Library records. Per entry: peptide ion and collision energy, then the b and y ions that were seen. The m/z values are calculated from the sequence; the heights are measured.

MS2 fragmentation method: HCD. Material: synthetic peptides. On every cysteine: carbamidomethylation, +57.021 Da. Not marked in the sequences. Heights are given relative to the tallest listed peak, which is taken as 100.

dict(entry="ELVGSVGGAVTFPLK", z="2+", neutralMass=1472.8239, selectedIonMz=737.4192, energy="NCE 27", ions=[(147.113, 3, "y1"), (243.134, 53, "b2"), (260.197, 2, "y2"), (342.202, 10, "b3"), (357.250, 35, "y3"), (399.224, 4, "b4"), (486.256, 7, "b5"), (494.795, 2, "y10 2+"), (504.318, 11, "y4"), (566.822, 1, "y12 2+"), (585.324, 3, "b6"), (605.366, 13, "y5"), (616.356, 12, "y13 2+"), (642.346, 1, "b7"), (704.434, 9, "y6"), (770.404, 2, "b9"), (775.471, 5, "y7"), (832.493, 19, "y8"), (889.514, 100, "y9"), (988.583, 27, "y10"), (1075.615, 16, "y11"), (1132.636, 57, "y12"), (1231.704, 16, "y13")])

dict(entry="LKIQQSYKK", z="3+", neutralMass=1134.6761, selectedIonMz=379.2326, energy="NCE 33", ions=[(147.113, 100, "y1"), (242.186, 52, "b2"), (263.155, 7, "y4 2+"), (275.208, 68, "y2"), (355.270, 22, "b3"), (391.214, 15, "y6 2+"), (431.245, 4, "b7 2+"), (438.271, 39, "y3"), (447.756, 27, "y7 2+"), (483.329, 6, "b4"), (511.803, 55, "y8 2+"), (525.303, 63, "y4"), (653.362, 51, "y5"), (781.420, 54, "y6"), (894.504, 30, "y7")])

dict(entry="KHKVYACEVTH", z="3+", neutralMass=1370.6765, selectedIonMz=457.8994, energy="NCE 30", ions=[(156.077, 100, "y1"), (257.124, 58, "y2"), (266.161, 33, "b2"), (323.137, 12, "y5 2+"), (328.698, 17, "b5 2+"), (356.193, 25, "y3"), (364.216, 27, "b6 2+"), (394.256, 4, "b3"), (440.187, 6, "y7 2+"), (444.231, 10, "b7 2+"), (485.235, 23, "y4"), (493.325, 37, "b4"), (508.753, 13, "b8 2+"), (553.769, 27, "y9 2+"), (558.287, 10, "b9 2+"), (608.811, 8, "b10 2+"), (622.298, 75, "y10 2+"), (645.266, 44, "y5"), (716.303, 27, "y6"), (727.425, 4, "b6"), (879.367, 13, "y7"), (978.435, 19, "y8"), (1016.498, 6, "b8"), (1106.530, 6, "y9")])

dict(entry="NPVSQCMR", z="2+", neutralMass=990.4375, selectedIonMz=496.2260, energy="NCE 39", ions=[(175.119, 30, "y1"), (212.103, 6, "b2"), (306.159, 8, "y2"), (311.171, 9, "b3"), (341.144, 1, "y5 2+"), (466.190, 36, "y3"), (594.249, 21, "y4"), (681.281, 100, "y5"), (780.349, 36, "y6"), (877.402, 2, "y7")])

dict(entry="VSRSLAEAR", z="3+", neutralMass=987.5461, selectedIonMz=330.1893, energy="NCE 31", ions=[(175.119, 21, "y1"), (187.108, 1, "b2"), (246.156, 39, "y2"), (272.166, 1, "b5 2+"), (343.209, 3, "b3"), (375.199, 16, "y3"), (401.730, 5, "y7 2+"), (430.241, 7, "b4"), (445.246, 100, "y8 2+"), (446.236, 24, "y4"), (543.325, 5, "b5"), (559.320, 3, "y5"), (614.362, 3, "b6"), (646.352, 12, "y6")])

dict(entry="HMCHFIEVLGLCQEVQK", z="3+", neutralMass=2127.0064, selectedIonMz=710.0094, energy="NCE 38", ions=[(147.113, 11, "y1"), (269.107, 9, "b2"), (275.171, 10, "y2"), (283.602, 27, "b4 2+"), (357.136, 73, "b5 2+"), (374.240, 12, "y3"), (396.189, 3, "y6 2+"), (413.678, 33, "b6 2+"), (429.137, 11, "b3"), (478.199, 100, "b7 2+"), (503.282, 10, "y4"), (527.734, 13, "b8 2+"), (566.196, 74, "b4"), (612.786, 7, "b10 2+"), (631.341, 7, "y5"), (713.265, 35, "b5"), (791.372, 19, "y6"), (826.349, 14, "b6"), (904.456, 4, "y7"), (955.391, 22, "b7"), (961.477, 29, "y8"), (1054.460, 7, "b8"), (1074.561, 9, "y9"), (1173.630, 2, "y10"), (1224.565, 3, "b10")])

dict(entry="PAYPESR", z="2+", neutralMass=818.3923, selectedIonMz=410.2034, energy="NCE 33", ions=[(169.097, 74, "b2"), (175.119, 9, "y1"), (244.627, 8, "y4 2+"), (262.151, 44, "y2"), (326.158, 3, "y5 2+"), (332.160, 8, "b3"), (391.194, 6, "y3"), (488.246, 100, "y4"), (651.310, 62, "y5"), (722.347, 73, "y6")])

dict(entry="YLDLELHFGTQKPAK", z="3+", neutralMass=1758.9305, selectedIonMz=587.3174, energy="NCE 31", ions=[(147.113, 6, "y1"), (218.150, 2, "y2"), (277.155, 19, "b2"), (315.203, 28, "y3"), (392.182, 9, "b3"), (438.751, 1, "y8 2+"), (443.298, 3, "y4"), (507.280, 17, "y9 2+"), (563.822, 14, "y10 2+"), (571.356, 1, "y5"), (628.343, 10, "y11 2+"), (672.404, 2, "y6"), (684.885, 20, "y12 2+"), (729.425, 14, "y7"), (742.399, 100, "y13 2+"), (747.392, 1, "b6"), (798.941, 30, "y14 2+"), (876.494, 15, "y8"), (1013.553, 10, "y9"), (1126.637, 2, "y10")])

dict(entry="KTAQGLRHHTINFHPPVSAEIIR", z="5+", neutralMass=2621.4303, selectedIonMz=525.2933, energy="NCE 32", ions=[(175.119, 36, "y1"), (201.147, 3, "y3 2+"), (230.150, 2, "b2"), (288.203, 36, "y2"), (301.187, 2, "b3"), (343.862, 2, "b9 3+"), (377.544, 6, "b10 3+"), (394.237, 2, "y7 2+"), (401.287, 49, "y3"), (415.239, 1, "b11 3+"), (429.246, 2, "b4"), (442.764, 20, "y8 2+"), (446.759, 9, "b8 2+"), (453.253, 8, "b12 3+"), (491.290, 100, "y9 2+"), (502.276, 8, "b13 3+"), (515.289, 11, "b9 2+"), (530.330, 38, "y4"), (547.962, 16, "b14 3+"), (559.819, 3, "y10 2+"), (565.812, 6, "b10 2+"), (577.649, 2, "y15 3+"), (580.313, 3, "b15 3+"), (601.367, 19, "y5"), (622.355, 3, "b11 2+"), (633.354, 1, "y11 2+"), (645.687, 6, "b17 3+"), (674.698, 4, "b18 3+"), (675.369, 5, "y17 3+"), (679.376, 15, "b12 2+"), (688.399, 40, "y6"), (690.375, 9, "y12 2+"), (698.377, 4, "b19 3+"), (732.071, 4, "y19 3+"), (741.391, 3, "b20 3+"), (746.917, 6, "y13 2+"), (752.910, 24, "b13 2+"), (787.467, 8, "y7"), (797.441, 3, "y14 2+"), (798.436, 3, "y21 3+"), (821.440, 12, "b14 2+"), (884.520, 19, "y8"), (981.573, 13, "y9")])

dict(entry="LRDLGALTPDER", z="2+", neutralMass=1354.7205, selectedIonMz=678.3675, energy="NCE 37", ions=[(175.119, 30, "y1"), (270.192, 5, "b2"), (304.162, 100, "y2"), (385.219, 8, "b3"), (498.303, 2, "b4"), (516.241, 7, "y4"), (555.325, 2, "b5"), (617.289, 4, "y5"), (621.826, 2, "y11 2+"), (626.362, 6, "b6"), (730.373, 4, "y6"), (739.446, 6, "b7"), (801.410, 4, "y7"), (840.494, 7, "b8"), (858.432, 12, "y8"), (971.516, 9, "y9"), (1052.573, 41, "b10"), (1086.543, 10, "y10"), (1181.616, 3, "b11")])

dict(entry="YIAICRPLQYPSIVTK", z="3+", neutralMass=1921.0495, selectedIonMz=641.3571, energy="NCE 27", ions=[(147.113, 2, "y1"), (248.160, 4, "y2"), (277.155, 15, "b2"), (347.229, 2, "y3"), (348.192, 6, "b3"), (644.398, 4, "y6"), (651.382, 1, "y11 2+"), (731.398, 14, "y12 2+"), (787.940, 14, "y13 2+"), (807.461, 2, "y7"), (823.458, 100, "y14 2+"), (880.000, 6, "y15 2+"), (888.479, 1, "b15 2+")])

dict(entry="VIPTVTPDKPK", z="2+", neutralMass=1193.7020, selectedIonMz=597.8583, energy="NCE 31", ions=[(213.160, 8, "b2"), (244.166, 9, "y2"), (372.261, 6, "y3"), (443.256, 2, "y8 2+"), (491.782, 100, "y9 2+"), (548.324, 3, "y10 2+"), (584.340, 26, "y5"), (685.388, 21, "y6"), (784.456, 24, "y7"), (885.504, 16, "y8"), (982.557, 40, "y9")])